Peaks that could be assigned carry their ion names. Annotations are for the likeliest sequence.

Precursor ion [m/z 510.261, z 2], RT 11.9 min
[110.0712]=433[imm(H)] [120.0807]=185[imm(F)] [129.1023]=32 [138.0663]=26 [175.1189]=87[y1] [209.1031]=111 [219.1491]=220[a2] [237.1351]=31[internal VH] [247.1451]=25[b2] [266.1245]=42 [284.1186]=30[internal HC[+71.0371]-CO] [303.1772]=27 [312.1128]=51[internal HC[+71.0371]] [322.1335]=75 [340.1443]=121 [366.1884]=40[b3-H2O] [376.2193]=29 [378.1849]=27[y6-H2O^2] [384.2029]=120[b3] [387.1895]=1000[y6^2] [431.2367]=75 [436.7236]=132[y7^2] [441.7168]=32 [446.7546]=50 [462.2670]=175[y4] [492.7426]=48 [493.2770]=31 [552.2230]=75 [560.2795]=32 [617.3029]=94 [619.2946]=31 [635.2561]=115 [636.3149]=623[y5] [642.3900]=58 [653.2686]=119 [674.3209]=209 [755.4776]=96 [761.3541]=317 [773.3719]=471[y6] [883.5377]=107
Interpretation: FVHC[+71.0371]SLSR (90%)
Formula: C44H70N14O12S
Monoisotopic mass: 1018.5018 Da
Matched intensity: 65%
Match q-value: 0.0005
Taxon: Akkermansia muciniphila
Order not shown by the fragments: S5-S7

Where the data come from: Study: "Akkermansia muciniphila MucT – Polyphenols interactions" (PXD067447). The sample originates from Akkermansia muciniphila ATCC BAA-835. Recorded for this sample: strain: MucT (ATCC BAA-835); material: cells; medium: basal medium; treatment: vehicle control; time: 21 h. Digested with trypsin. Instrument = Orbitrap Exploris 480; fragmentation = HCD.